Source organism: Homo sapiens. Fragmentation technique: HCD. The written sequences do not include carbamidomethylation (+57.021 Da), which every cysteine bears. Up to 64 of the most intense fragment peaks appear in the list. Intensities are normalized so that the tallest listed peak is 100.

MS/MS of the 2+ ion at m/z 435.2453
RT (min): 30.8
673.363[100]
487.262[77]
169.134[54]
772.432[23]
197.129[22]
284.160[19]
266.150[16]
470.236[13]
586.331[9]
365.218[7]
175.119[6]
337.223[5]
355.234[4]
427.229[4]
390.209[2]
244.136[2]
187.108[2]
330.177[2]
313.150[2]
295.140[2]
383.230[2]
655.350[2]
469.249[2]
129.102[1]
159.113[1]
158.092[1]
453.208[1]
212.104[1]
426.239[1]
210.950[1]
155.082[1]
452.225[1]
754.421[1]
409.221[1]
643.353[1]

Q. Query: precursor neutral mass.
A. Multiplying (m/z − 1.00728) by 2 gives a neutral mass of 868.476 Da.

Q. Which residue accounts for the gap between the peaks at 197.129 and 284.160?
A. The observed gap, 87.031, agrees with the residue mass of serine (S), 87.032.

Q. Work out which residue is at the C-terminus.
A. R, arginine.

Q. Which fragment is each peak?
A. int(PG) = 155.08, y1-NH3+ = 158.09, int(VS-CO) = 159.11, a2+ = 169.13, y1+ = 175.12, int(VS) = 187.11, b2+ = 197.13, int(PGG) = 212.10, y5++ = 244.14, b3-H2O+ = 266.15, b3+ = 284.16, int(PGGT) = 313.15, a4+ = 355.23, b4-H2O+ = 365.22, b4+ = 383.23, y4+ = 390.21, prec-H2O++ = 426.24, y5-H2O+ = 469.25, y5-NH3+ = 470.24, y5+ = 487.26, y6+ = 586.33, y7-H2O+ = 655.35, y7+ = 673.36, y8-H2O+ = 754.42, y8+ = 772.43

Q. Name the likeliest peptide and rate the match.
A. PVSVPGGTR
Probability correct: 99%
Close rivals: -

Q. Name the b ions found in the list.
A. b2, b3 and b4.

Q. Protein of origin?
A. Carbonic anhydrase 5A, mitochondrial (CA5A, P35218), residues 55 to 63.